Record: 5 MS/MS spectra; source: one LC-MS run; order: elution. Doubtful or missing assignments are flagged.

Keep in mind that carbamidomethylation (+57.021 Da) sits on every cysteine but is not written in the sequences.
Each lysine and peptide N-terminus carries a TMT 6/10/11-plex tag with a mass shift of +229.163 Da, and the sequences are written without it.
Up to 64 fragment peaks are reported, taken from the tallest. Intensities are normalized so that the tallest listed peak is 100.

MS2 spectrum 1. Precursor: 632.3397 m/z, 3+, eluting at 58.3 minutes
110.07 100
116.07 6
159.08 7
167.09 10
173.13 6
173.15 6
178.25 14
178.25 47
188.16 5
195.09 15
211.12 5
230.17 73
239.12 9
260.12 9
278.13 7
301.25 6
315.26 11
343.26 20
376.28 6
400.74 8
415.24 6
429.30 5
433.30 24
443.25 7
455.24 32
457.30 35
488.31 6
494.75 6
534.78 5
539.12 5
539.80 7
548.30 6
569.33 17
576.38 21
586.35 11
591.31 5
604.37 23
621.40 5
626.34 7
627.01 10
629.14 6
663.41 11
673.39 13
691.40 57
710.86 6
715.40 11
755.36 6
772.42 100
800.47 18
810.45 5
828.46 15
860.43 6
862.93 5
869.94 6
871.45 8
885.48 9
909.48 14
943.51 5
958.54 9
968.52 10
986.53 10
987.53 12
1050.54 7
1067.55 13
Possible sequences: {"LNFSHGTHGEH(+15.99)GK": "75%"}
Marked peaks: {"imm(H)": 110.07, "int. GT": 159.08, "int. HG-CO": 167.09, "int. HG": 195.09, "int. TH-CO": 211.12, "intact tag": 230.17, "int. TH": 239.12, "a1": 315.26, "b1": 343.26, "y1": 376.28, "a2": 429.30, "y2": 433.30, "b6^2": 443.25, "y6^2": 455.24, "b2": 457.30, "y3-NH3": 569.33, "a3": 576.38, "y3": 586.35, "b3": 604.37, "precursor-H2O^3": 626.34, "a4": 663.41, "b4-H2O": 673.39, "b4": 691.40, "y11-H2O^2": 710.86, "y4": 715.40, "y5": 772.42, "a5": 800.47, "b5-H2O": 810.45, "b5": 828.46, "b6": 885.48, "y6": 909.48, "a7": 958.54, "b7-H2O": 968.52, "b7": 986.53, "b7 M+1": 987.53, "y8": 1067.55}

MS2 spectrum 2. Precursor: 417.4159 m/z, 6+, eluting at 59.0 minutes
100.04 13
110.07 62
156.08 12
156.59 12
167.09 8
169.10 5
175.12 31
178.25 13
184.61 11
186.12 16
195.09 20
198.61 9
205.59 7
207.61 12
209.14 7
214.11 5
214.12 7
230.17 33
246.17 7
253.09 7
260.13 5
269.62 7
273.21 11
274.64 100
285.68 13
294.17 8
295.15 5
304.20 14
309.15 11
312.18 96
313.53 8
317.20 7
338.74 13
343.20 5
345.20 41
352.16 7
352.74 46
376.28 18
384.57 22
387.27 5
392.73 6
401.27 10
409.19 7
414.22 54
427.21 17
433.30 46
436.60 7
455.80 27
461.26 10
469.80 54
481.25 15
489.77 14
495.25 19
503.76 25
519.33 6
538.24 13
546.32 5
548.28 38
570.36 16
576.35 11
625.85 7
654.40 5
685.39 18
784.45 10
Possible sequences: {"TKP(+15.99)HVNVGTIGHVDHGK": "50%", "TKPH(+15.99)VNVGTIGHVDHGK": "10%"}
These differ only in where the modification sits.
Marked peaks (top candidate): {"imm(H)": 110.07, "intact tag": 230.17, "y3^2": 285.68, "b4^3": 313.53, "y4^2": 343.20, "int. HVD": 352.16, "y1": 376.28, "b6^3": 384.57, "y5^2": 392.73, "b3^2": 401.27, "int. GHVD": 409.19, "y2": 433.30, "b8^3": 436.60, "y6^2": 461.26, "b4^2": 469.80, "y7^2": 489.77, "b5^2": 519.33, "y8^2": 546.32, "y3": 570.36, "b6^2": 576.35, "b8^2": 654.40, "y4": 685.39, "y5": 784.45}

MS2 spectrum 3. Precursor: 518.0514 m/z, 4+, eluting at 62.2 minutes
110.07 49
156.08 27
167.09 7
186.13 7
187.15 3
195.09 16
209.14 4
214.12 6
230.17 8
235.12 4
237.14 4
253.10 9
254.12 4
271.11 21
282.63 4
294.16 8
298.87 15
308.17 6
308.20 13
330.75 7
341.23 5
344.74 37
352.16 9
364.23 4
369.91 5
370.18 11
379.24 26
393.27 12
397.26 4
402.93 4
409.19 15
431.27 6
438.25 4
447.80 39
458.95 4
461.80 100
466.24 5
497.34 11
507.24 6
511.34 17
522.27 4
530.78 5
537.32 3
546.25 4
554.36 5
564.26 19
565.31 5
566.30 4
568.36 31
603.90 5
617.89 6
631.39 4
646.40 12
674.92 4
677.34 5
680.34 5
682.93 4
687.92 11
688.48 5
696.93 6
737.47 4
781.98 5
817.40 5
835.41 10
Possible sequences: {"TKPHVNVGTIGHVDH": "99%"}
Precursor error: +8.8 ppm
Cleavages seen: 13 of 14
Residues the ladder does not order: T1-K2
Marked peaks: {"imm(H)": 110.07, "y1": 156.08, "int. GH-CO": 167.09, "int. VN-CO": 186.13, "int. GH": 195.09, "int. HV-CO": 209.14, "int. VN": 214.12, "intact tag": 230.17, "int. PH": 235.12, "int. HV": 237.14, "y2-H2O": 253.10, "y4^2": 254.12, "y2": 271.11, "y5^2": 282.63, "int. GHV": 294.16, "int. IGH": 308.17, "b4^3": 308.20, "b5^3": 341.23, "b2^2": 344.74, "y3-H2O": 352.16, "y3": 370.18, "b6^3": 379.24, "b3^2": 393.27, "int. GHVD": 409.19, "b8^3": 431.27, "b4^2": 461.80, "y4": 507.24, "b5^2": 511.34, "y5-H2O": 546.25, "y5": 564.26, "b6^2": 568.36, "b7^2": 617.89, "b8^2": 646.40, "y6": 677.34, "b9-H2O^2": 687.92, "b2": 688.48, "b9^2": 696.93, "b11^2": 781.98, "y8-H2O": 817.40, "y8": 835.41}

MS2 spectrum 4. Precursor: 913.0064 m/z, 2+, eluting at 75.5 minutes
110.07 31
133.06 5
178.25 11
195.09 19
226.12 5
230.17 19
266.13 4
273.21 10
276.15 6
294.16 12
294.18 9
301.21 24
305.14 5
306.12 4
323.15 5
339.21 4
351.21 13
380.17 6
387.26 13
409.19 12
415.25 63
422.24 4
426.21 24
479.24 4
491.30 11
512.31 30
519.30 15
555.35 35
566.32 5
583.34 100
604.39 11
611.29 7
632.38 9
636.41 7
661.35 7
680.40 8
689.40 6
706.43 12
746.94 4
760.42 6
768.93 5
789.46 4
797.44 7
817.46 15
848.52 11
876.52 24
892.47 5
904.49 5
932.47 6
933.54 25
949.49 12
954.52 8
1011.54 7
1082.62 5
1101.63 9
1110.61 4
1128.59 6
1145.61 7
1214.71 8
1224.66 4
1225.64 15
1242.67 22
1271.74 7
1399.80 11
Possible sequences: {"ANPAPPVGPALGQHGVN": "99%"}
Precursor error: +7.5 ppm
Cleavages seen: 14 of 16
Residues the ladder does not order: P6-V7, P9-A10
Marked peaks: {"imm(H)": 110.07, "y1": 133.06, "int. HG": 195.09, "int. GPA": 226.12, "intact tag": 230.17, "int. QH": 266.13, "a1": 273.21, "int. HGV": 294.16, "int. PPV": 294.18, "b1": 301.21, "int. GQH": 323.15, "int. GPAL": 339.21, "int. PPVG": 351.21, "int. GQHG": 380.17, "a2": 387.26, "y4-NH3": 409.19, "b2": 415.25, "int. PVGPA": 422.24, "y4": 426.21, "b3": 512.31, "int. PAPPVG": 519.30, "a4": 555.35, "b4-NH3": 566.32, "b4": 583.34, "y6": 611.29, "b5": 680.40, "b6-NH3": 760.42, "b14^2": 768.93, "b15^2": 797.44, "a7": 848.52, "b7": 876.52, "y9": 892.47, "precursor-NH3^2": 904.49, "y10-NH3": 932.47, "b8": 933.54, "y10": 949.49, "b10": 1101.63, "y12-NH3": 1128.59, "y12": 1145.61, "b11": 1214.71, "y13-NH3": 1225.64, "y13": 1242.67, "b12": 1271.74, "b13": 1399.80}

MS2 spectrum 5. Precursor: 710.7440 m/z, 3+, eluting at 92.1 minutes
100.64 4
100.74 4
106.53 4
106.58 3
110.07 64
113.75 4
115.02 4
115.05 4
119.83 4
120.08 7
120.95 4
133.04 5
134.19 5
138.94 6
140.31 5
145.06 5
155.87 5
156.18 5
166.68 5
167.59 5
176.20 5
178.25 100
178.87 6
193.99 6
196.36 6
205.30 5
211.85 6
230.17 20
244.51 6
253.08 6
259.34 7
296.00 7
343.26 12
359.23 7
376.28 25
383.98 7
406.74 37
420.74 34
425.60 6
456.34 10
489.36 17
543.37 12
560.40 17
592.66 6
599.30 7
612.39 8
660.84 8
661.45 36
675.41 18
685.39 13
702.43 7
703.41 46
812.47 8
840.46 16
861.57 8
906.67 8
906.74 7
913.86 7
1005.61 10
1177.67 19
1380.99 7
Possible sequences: {"LISCHLGN(+0.98)GSSITAIK": "90%"}
Precursor error: +8.5 ppm
Cleavages seen: 12 of 15
Residues the ladder does not order: G7-N8, G9-S10, S11-I12
Marked peaks: {"imm(H)": 110.07, "imm(C(cam))": 133.04, "int. GS": 145.06, "intact tag": 230.17, "b1": 343.26, "y1": 376.28, "b5^2": 420.74, "b2": 456.34, "y2": 489.36, "b3": 543.37, "y3": 560.40, "y4": 661.45, "a4": 675.41, "b4-H2O": 685.39, "b4": 703.41, "a5": 812.47, "b5": 840.46, "y6": 861.57, "y8": 1005.61, "y10": 1177.67}

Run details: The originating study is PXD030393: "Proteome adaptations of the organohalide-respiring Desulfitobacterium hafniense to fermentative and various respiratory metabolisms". The sample under study is from Desulfitobacterium hafniense DCB-2. Experimental condition: strain: DCB-2; material: cells; extract: OFF-Gel peptide fraction; fraction: 10. The sample was digested using trypsin. Measured on Orbitrap Fusion Lumos (HCD).